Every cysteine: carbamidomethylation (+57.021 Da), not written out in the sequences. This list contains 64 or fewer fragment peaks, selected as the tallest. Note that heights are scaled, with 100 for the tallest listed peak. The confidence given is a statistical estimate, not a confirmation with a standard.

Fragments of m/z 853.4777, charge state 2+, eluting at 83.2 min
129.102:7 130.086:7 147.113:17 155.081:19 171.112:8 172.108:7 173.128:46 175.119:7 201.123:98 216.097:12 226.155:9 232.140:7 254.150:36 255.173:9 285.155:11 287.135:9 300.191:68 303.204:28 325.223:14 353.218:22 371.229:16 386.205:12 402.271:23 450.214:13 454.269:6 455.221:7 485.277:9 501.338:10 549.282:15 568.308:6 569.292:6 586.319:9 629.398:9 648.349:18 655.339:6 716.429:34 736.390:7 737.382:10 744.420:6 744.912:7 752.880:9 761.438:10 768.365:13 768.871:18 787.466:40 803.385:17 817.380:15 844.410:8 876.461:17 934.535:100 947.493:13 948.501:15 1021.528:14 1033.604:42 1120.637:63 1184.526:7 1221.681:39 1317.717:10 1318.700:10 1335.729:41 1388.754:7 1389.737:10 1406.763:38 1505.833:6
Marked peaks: y1 +K at 147.113; y3 +GV at 303.204; y4 +V at 402.271; y5 +V at 501.338; y6 +Q at 629.398; y7 +S at 716.429; y8 +A at 787.466; y9 +F at 934.535; y10 +V at 1033.604; y11 +S at 1120.637; y12 +T at 1221.681; y13 +N at 1335.729; y14 +A at 1406.763; y15 +V at 1505.833; b2 +SL at 201.123; b3 +V at 300.191; b4 +A at 371.229; b5 +N at 485.277; b6 +T at 586.319; y1-H2O at 129.102; y1-NH3 at 130.086; y13-H2O at 1317.717; y13-NH3 at 1318.700; y14-H2O at 1388.754; y14-NH3 at 1389.737; y15-H2O++ at 744.420; y15-NH3++ at 744.912; b4-H2O at 353.218; b6-H2O at 568.308; b6-NH3 at 569.292; b7-H2O at 655.339; a2 at 173.128; internal VA at 171.112; internal NT at 216.097; internal VAN at 285.155; internal ANT at 287.135; internal VANT at 386.205
Proposed sequence: SLVANTSVFASQVVGVK
Match confidence: 99%
Formula: C76H128N20O24
Calculated monoisotopic mass: 1704.9410 Da
Precursor mass error: -0.1 ppm
Share of listed intensity explained: 72%
Backbone bonds with an ion: 14 of 16

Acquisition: Material from Marchantia polymorpha was analysed. Sample details: run type: fraction series; material: thallus with rhizoids; pooled conditions: Tak-1, Tak-2, Mpfer-1, Mpmri-1; extract: strong cation exchange fractionation; fraction: SCX fraction 6. Digested with trypsin. Acquired on Q Exactive Plus with HCD.